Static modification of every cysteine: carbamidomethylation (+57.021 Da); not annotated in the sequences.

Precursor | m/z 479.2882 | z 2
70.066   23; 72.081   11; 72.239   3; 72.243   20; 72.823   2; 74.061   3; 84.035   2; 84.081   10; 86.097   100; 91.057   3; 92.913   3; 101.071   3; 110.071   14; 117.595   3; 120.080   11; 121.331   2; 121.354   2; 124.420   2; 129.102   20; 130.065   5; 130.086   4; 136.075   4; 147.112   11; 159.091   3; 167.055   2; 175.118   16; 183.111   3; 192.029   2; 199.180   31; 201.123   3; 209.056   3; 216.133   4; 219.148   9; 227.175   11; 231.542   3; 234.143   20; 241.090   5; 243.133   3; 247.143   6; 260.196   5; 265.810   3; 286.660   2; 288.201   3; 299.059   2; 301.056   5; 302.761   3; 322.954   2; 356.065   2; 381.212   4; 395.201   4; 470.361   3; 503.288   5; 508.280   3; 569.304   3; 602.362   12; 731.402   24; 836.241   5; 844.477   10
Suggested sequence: ILEVNTIR (firm)
Modifications: none
Chemical formula: C42H76N12O13
Calculated mass: 956.5655 Da
Precursor mass error: -3.8 ppm
Share of listed intensity explained: 48%
Backbone bonds with an ion: 6 of 7
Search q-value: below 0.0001
Measured neutral mass: 956.562 Da
Matched peaks:
70.066   23 none; 72.081   11 imm(V); 72.239   3 none; 72.243   20 none; 72.823   2 none; 74.061   3 imm(T); 84.035   2 none; 84.081   10 none; 86.097   100 imm(L/I); 91.057   3 none; 92.913   3 none; 101.071   3 none; 110.071   14 none; 117.595   3 none; 120.080   11 none; 121.331   2 none; 121.354   2 none; 124.420   2 none; 129.102   20 none; 130.065   5 none; 130.086   4 none; 136.075   4 none; 147.112   11 none; 159.091   3 none; 167.055   2 none; 175.118   16 y1; 183.111   3 none; 192.029   2 none; 199.180   31 a2; 201.123   3 none; 209.056   3 none; 216.133   4 none; 219.148   9 none; 227.175   11 b2; 231.542   3 none; 234.143   20 none; 241.090   5 none; 243.133   3 internal LE; 247.143   6 none; 260.196   5 none; 265.810   3 none; 286.660   2 none; 288.201   3 y2; 299.059   2 none; 301.056   5 none; 302.761   3 none; 322.954   2 none; 356.065   2 none; 381.212   4 none; 395.201   4 none; 470.361   3 none; 503.288   5 y4; 508.280   3 none; 569.304   3 none; 602.362   12 y5; 731.402   24 y6; 836.241   5 none; 844.477   10 y7

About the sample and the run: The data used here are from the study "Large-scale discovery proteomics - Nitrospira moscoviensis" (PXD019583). The sample was sourced from Nitrospira moscoviensis. Sample details: run type: fraction series; strain: M-1; genome: NZ_CP011801.1; material: cells; medium: NOB mineral salts medium with nitrite; setting: membrane bioreactor, steady state; extract: soluble protein fraction, high pH reversed-phase fractionated; fraction: high pH fraction 8. Protein digestion was performed with trypsin. The mass spectrometer was Q Exactive.